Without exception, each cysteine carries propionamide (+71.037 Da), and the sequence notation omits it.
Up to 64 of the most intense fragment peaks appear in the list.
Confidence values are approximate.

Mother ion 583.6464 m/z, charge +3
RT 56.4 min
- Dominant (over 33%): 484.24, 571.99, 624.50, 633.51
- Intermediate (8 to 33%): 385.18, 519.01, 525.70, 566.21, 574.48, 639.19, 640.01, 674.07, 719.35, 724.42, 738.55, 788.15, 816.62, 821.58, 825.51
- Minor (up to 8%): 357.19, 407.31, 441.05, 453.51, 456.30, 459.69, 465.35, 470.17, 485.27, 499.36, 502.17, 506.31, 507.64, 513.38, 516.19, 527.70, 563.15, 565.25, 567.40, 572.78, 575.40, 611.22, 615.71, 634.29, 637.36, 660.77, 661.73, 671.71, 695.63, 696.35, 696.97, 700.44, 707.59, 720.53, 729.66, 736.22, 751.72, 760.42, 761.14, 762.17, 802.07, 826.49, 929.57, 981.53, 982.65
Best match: VGVEVPNTQTSMVFLK (secure)
Modifications: none | Precursor error: -0.3 ppm | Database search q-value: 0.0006 | Order not fixed by the main ion series: V1-E4, P6-Q9, F14-K16
Peaks accounted for: 633.51 = y11 2+, 624.50 = y11-H2O 2+, 484.24 = b5, 738.55 = y13-H2O 2+, 674.07 = y12-H2O 2+, 825.51 = y7, 816.62 = y15-H2O 2+, 724.42 = y6, 788.15 = y14-H2O 2+, 385.18 = b4, 519.01 = y9-H2O 2+, 485.27 = b5 13C, 637.36 = y5, 506.31 = y4, 826.49 = y7 13C, 407.31 = y3

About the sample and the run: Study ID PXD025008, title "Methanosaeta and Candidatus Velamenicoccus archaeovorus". Experimental condition: run type: fraction series; organism: Methanosaeta and Candidatus Velamenicoccus archaeovorus (enrichment culture); material: cells; medium: methanogenic medium with limonene as carbon source; extract: 10 000 S pellet (10kS cells); fraction: gel slice 04. Proteolysis was carried out with trypsin. Acquisition: CID on LTQ Orbitrap Velos. Fragments were measured at unit resolution, so match them within 0.5 m/z.